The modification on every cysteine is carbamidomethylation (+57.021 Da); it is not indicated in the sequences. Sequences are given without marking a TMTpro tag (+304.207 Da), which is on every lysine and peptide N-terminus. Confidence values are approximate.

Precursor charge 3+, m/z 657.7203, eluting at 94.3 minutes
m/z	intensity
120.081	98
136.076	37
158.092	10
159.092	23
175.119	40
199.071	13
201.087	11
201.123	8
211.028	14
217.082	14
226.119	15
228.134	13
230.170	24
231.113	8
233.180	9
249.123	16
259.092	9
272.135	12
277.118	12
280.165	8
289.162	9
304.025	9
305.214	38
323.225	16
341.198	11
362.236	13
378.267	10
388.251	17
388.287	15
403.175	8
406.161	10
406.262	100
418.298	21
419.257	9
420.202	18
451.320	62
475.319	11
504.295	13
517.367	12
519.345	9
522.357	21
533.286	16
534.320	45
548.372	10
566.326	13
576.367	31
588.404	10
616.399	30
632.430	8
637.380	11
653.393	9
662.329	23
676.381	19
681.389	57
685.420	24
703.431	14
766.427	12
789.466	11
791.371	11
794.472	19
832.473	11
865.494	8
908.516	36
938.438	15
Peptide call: TQFLNVVVEDAK
P(correct): 99%
Runners-up: none in contention
Modifications: only the fixed ones
Elemental formula: C77[13C]14H149N17[15N]4O26
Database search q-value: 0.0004
Source protein: Interferon gamma inducible protein, isoform CRA_a (Ifi47, A6HDU9)
Protein positions: 409-420
Protein's organism: Rattus norvegicus
Measured neutral mass: 1970.139 Da
Residues the ladder does not order: none
Ion assignments:
120.081	98	immonium F
136.076	37	?
158.092	10	?
159.092	23	?
175.119	40	?
199.071	13	?
201.087	11	?
201.123	8	?
211.028	14	?
217.082	14	?
226.119	15	?
228.134	13	?
230.170	24	?
231.113	8	?
233.180	9	?
249.123	16	?
259.092	9	?
272.135	12	?
277.118	12	?
280.165	8	?
289.162	9	?
304.025	9	?
305.214	38	intact tag
323.225	16	?
341.198	11	?
362.236	13	?
378.267	10	a1+
388.251	17	?
388.287	15	?
403.175	8	?
406.161	10	?
406.262	100	b1+
418.298	21	?
419.257	9	?
420.202	18	?
451.320	62	y1+
475.319	11	?
504.295	13	?
517.367	12	?
519.345	9	?
522.357	21	y2+
533.286	16	?
534.320	45	b2+
548.372	10	?
566.326	13	?
576.367	31	?
588.404	10	?
616.399	30	?
632.430	8	?
637.380	11	y3+
653.393	9	a3+
662.329	23	?
676.381	19	?
681.389	57	b3+
685.420	24	?
703.431	14	?
766.427	12	y4+
789.466	11	?
791.371	11	?
794.472	19	b4+
832.473	11	?
865.494	8	y5+
908.516	36	b5+
938.438	15	?

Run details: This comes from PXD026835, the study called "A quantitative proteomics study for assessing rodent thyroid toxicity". Organism: Rattus norvegicus. Sample details: strain: Wistar (RjHan:WI), male; material: liver; fraction: 2. Peptides were generated by digestion with trypsin. Acquired on Q Exactive HF with HCD.